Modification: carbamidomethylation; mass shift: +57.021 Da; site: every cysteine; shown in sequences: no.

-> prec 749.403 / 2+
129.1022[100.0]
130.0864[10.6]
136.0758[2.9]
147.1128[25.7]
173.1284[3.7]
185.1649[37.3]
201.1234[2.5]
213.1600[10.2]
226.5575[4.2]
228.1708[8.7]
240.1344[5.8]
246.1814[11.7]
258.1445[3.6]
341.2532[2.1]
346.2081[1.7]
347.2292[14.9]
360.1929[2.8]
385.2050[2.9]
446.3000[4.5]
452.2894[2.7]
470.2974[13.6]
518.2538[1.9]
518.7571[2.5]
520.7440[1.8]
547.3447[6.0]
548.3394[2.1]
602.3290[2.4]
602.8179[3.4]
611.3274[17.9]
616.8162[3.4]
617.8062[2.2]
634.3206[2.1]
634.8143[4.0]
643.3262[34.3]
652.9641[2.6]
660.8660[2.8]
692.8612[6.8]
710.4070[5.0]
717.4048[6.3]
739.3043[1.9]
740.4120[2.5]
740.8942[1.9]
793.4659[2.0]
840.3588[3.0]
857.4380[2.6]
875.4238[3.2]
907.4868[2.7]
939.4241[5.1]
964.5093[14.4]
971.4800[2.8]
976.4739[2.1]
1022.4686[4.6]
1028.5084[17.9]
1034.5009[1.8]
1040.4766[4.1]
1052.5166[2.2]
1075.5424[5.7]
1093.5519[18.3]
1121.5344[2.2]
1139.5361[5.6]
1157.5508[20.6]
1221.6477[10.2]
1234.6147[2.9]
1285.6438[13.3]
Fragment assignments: y1 +K (147.1128), y2 +V (246.1814), y3 +T (347.2292), y4 +V (446.3000), y5 +T (547.3447), y6 +Y (710.4070), y7 +M[+15.9949] (857.4380), y8 +N (971.4800), y9 +G (1028.5084), y10 +E (1157.5508), y11 +K (1285.6438), y11^2+ (643.3262), y12^2+ +V (692.8612), b2 +LV (213.1600), b3 +K (341.2532), b4 +E (470.2974), b9 (1052.5166), y1-18 (129.1022), y1-17 (130.0864), y2-18 (228.1708), y8-64 (907.4868), y9-64 (964.5093), y10-64 (1093.5519), y10-18 (1139.5361), y11-64 (1221.6477), y11-64^2+ (611.3274), y11-18^2+ (634.3206), y11-17^2+ (634.8143), y12-64^2+ (660.8660), b4-18 (452.2894), b9-18 (1034.5009), b11-18 (1234.6147), b11-18^2+ (617.8062), a2 (185.1649), prec-64^2+ (717.4048), prec-17^2+ (740.8942), internal TV-28 (173.1284), internal TV (201.1234), internal KE-18 (240.1344), internal KE (258.1445), Imm-Y (136.0758)
Candidates, best first:
- LVKEGNM[+15.9949]YTVTVK (99%)
Modified residues: oxidation on M7 | Chemical formula: C66H112N16O21S | Theoretical neutral mass: 1496.7909 Da | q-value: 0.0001 | Source protein: ABC-type dipeptide transport system, periplasmic component (Ferpe_1462, H9UDD8) | Observed mass: 1496.791 Da

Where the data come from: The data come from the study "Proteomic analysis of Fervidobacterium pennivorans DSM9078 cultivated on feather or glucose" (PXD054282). The sample analysed here came from Fervidobacterium pennivorans DSM 9078. The sample: strain: DSM 9078; genome: CP003260. The proteins had been digested by trypsin. Instrument of acquisition: Orbitrap Exploris 480.